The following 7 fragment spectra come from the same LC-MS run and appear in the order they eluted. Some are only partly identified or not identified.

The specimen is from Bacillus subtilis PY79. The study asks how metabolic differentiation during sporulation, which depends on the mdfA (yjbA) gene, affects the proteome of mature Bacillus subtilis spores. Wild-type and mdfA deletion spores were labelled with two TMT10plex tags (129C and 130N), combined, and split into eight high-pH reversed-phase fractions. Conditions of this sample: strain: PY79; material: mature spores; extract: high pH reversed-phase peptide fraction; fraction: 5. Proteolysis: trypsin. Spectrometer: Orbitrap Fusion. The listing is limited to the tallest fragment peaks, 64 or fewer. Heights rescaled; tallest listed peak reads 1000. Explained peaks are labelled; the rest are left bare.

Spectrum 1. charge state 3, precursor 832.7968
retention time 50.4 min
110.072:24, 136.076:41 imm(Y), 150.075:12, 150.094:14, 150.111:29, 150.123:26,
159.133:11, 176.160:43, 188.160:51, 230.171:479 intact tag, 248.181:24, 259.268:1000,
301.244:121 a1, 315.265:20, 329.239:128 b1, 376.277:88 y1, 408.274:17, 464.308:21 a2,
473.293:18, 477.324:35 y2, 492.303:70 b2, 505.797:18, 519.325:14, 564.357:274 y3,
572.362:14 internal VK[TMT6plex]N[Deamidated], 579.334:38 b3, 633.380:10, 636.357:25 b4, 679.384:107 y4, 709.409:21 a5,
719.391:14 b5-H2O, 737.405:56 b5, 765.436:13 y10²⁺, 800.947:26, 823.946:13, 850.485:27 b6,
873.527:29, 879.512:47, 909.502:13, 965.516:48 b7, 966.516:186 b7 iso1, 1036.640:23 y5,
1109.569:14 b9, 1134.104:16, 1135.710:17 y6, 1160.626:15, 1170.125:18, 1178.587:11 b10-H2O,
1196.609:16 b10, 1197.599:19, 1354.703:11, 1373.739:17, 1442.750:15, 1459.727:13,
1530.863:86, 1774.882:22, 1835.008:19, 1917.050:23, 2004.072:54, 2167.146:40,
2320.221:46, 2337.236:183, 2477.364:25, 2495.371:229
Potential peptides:
1. [TMT6plex]-VYSGTLDSGSYVK[TMT6plex]N[Deamidated]STK[TMT6plex] as its M+2 isotope (0.90)
Elemental formula: C102[13C]12H183N22[15N]3O36 | Species: Bacillus subtilis | Order not fixed by the main ion series: S8-G9

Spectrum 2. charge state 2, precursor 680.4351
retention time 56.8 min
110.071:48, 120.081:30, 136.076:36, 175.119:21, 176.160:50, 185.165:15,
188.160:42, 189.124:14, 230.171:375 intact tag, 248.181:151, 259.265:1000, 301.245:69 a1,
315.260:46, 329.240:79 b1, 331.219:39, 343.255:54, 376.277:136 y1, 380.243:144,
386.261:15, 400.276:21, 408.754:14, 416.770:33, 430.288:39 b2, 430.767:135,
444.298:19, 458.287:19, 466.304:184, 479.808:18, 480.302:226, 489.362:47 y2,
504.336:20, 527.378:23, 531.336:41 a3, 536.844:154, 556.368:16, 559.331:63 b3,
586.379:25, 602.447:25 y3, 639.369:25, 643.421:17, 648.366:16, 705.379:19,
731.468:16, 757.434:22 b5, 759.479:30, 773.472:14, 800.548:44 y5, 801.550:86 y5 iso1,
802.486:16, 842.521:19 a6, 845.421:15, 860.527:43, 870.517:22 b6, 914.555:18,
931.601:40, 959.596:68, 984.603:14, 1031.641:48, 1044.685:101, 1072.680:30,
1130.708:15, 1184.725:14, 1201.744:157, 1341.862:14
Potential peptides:
1. [TMT6plex]-VTEPTLLK[TMT6plex] as its M+1 isotope (0.85)
Elemental formula: C57[13C]8H113N11[15N]2O17 | Species: Bacillus subtilis | Order not fixed by the main ion series: P4-T5

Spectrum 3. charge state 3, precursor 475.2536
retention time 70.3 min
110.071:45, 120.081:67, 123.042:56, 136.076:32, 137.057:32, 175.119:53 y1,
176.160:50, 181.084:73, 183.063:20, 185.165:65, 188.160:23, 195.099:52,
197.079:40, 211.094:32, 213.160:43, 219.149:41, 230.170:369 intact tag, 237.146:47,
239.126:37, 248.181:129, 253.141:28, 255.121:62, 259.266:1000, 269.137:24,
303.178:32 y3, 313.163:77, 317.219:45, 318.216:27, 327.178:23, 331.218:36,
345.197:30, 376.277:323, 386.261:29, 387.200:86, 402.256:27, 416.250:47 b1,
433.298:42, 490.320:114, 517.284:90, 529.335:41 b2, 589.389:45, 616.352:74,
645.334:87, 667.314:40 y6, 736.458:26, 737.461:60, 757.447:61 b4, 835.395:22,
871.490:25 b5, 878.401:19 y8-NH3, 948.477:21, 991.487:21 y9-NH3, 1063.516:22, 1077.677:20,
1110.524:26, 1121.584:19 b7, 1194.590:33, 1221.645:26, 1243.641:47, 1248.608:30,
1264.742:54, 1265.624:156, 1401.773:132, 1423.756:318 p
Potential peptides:
1. [TMT6plex]-WILDNVEGAR + a sodium ion in place of a proton (+21.982 Da) (site open) (0.40)

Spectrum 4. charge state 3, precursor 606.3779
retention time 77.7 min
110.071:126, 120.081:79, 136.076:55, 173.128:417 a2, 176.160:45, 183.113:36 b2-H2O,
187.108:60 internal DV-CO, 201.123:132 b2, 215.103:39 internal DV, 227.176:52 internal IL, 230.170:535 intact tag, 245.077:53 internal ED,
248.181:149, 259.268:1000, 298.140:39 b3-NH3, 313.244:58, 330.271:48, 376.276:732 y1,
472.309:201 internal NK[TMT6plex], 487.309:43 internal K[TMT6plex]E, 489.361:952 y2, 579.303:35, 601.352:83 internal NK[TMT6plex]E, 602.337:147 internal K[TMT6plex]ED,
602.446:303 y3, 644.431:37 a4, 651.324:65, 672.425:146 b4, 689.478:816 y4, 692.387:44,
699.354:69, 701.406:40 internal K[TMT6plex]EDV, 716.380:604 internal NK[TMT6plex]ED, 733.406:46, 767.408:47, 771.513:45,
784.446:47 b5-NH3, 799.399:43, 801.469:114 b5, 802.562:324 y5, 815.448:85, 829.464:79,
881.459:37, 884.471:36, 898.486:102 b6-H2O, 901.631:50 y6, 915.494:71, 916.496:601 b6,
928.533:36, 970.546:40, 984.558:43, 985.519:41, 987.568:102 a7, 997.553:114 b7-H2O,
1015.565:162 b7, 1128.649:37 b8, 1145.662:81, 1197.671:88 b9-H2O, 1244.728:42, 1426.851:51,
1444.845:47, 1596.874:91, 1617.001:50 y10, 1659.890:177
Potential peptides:
1. SLNK[TMT6plex]EDVLSILK[TMT6plex] (0.99)
Elemental formula: C76[13C]8H147N17[15N]2O24 | Species: Bacillus subtilis | Order not fixed by the main ion series: S1-L2, N3-K4

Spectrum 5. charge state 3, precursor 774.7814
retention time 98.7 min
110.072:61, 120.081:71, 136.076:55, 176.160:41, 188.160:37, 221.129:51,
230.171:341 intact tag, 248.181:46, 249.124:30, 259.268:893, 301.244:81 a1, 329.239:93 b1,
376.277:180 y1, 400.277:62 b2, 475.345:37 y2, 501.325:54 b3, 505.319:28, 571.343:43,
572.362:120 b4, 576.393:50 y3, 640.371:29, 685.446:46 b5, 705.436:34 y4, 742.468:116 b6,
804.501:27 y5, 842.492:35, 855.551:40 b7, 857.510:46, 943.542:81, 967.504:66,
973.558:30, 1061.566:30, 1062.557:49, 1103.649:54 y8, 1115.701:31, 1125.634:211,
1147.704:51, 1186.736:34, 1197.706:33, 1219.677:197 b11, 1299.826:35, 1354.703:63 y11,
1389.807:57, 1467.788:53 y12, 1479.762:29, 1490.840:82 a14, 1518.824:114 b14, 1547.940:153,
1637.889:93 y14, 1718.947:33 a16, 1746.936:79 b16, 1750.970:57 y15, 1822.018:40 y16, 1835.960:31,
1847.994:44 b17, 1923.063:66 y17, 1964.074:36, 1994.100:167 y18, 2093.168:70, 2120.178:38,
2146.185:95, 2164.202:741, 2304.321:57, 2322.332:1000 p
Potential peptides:
1. [TMT6plex]-VATAIGLLGGDIGEVETVK[TMT6plex] and a sodium ion in place of a proton (+21.982 Da), position not fixed by the fragments (0.90)
Species: Bacillus subtilis

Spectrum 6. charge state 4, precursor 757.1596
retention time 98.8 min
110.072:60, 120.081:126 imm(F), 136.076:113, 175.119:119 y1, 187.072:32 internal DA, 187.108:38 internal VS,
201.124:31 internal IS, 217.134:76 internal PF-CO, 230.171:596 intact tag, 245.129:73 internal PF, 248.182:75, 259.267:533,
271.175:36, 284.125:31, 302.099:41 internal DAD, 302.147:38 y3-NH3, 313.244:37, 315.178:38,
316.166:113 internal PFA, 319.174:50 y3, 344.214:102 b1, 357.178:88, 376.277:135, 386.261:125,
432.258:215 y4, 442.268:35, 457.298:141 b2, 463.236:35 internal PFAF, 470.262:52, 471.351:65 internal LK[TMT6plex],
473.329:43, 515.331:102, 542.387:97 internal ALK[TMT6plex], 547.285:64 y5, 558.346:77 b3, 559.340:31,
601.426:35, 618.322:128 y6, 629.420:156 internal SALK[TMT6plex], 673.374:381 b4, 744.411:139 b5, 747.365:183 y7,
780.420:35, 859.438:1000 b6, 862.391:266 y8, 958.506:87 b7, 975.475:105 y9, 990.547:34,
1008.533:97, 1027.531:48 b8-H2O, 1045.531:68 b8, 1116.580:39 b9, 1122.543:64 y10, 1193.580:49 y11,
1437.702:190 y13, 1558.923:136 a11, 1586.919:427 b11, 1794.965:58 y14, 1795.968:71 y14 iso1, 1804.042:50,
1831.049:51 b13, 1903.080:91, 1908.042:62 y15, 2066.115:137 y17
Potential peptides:
1. [TMT6plex]-NLTDADVSALK[TMT6plex]PFAFIDEADISGR as its M+2 isotope (0.99)
Elemental formula: C129[13C]8H217N31[15N]2O43 | Species: Bacillus subtilis | Order not fixed by the main ion series: P12-F13, S22-G23

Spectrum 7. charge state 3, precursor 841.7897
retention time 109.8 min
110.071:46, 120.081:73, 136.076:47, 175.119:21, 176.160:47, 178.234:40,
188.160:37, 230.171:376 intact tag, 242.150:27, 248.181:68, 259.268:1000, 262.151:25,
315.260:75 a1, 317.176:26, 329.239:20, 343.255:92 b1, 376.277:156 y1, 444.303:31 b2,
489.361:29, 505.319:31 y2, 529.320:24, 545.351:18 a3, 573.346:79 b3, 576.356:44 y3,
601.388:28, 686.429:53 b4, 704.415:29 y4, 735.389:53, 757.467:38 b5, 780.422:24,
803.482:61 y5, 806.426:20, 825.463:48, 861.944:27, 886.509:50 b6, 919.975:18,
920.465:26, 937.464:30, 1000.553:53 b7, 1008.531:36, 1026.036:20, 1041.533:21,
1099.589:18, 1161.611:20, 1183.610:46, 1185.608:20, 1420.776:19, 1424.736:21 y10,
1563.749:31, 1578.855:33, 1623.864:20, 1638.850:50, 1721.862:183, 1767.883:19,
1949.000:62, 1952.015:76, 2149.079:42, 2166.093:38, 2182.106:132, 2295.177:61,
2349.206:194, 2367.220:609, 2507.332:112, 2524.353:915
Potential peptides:
1. [TMT6plex]-LTELAENVLQGWDVQAEK[TMT6plex] + a sodium ion in place of a proton (+21.982 Da) (site open) (0.90)
Species: Bacillus subtilis